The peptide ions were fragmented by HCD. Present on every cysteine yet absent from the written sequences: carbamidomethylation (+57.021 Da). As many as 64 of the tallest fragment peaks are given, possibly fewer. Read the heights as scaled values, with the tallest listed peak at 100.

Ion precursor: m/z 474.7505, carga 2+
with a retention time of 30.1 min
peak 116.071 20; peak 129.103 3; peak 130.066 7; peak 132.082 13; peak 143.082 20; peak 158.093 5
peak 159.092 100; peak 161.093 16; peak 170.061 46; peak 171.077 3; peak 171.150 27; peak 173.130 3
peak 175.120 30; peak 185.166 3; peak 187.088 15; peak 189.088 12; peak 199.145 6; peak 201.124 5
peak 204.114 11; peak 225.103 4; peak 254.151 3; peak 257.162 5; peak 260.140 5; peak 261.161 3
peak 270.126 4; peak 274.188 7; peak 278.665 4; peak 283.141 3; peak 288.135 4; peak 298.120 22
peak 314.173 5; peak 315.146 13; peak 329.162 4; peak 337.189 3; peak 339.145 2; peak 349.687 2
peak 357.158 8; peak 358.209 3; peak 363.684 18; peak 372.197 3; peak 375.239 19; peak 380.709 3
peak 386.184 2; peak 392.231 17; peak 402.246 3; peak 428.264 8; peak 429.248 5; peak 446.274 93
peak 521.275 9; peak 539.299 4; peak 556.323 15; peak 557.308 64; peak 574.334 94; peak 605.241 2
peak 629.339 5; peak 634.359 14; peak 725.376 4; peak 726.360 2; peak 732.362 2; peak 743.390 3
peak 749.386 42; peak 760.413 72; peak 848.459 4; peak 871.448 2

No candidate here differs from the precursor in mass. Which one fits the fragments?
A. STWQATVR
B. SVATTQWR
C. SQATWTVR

Which one? A, STWQATVR.

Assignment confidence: near certain
Peak assignments: y1-17 (158.093) | Imm-W (159.092) | a2 (161.093) | b2-18 (171.077) | int TV-28 (173.130) | y1 (175.120) | b2 (189.088) | int TV (201.124) | y2-17 (257.162) | int TW-28 (260.140) | int TW-18 (270.126) | y2 (274.188) | y5-18^2 (278.665) | int TW (288.135) | int WQ (315.146) | b3-18 (357.158) | y3-17 (358.209) | y6-17^2 (372.197) | y3 (375.239) | y6^2 (380.709) | int WQA (386.184) | y4-18 (428.264) | y4-17 (429.248) | y4 (446.274) | y5-18 (556.323) | y5-17 (557.308) | y5 (574.334) | y6-17 (743.390) | y6 (760.413)